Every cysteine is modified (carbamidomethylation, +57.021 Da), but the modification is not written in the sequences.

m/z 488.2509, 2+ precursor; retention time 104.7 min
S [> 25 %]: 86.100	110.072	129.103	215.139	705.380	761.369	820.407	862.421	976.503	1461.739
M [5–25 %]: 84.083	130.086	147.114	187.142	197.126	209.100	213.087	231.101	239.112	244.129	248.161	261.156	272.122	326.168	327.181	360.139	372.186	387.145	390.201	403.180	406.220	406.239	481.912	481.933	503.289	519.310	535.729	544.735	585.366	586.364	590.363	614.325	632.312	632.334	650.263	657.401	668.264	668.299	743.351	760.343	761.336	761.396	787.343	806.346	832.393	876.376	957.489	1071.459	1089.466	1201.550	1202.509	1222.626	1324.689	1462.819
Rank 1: LTEEIENK
Confidence: high, 99%
Could also be: n/a
Modifications: none
Chemical formula: C41H70N10O17
Intensity explained: 35%
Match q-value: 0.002
Stretches of unproven order: none
What each peak is:
- 129.103: y1-H2O
- 130.086: y1-NH3
- 147.114: y1
- 187.142: a2
- 197.126: b2-H2O
- 215.139: b2
- 244.129: y2-NH3
- 261.156: y2
- 326.168: b3-H2O
- 372.186: y3-H2O
- 390.201: y3
- 503.289: y4
- 614.325: y5-H2O
- 632.334: y5
- 743.351: y6-H2O
- 761.369: y6
- 862.421: y7

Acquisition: Sample conditions: organism: Helicobacter pylori. Digestion: trypsin.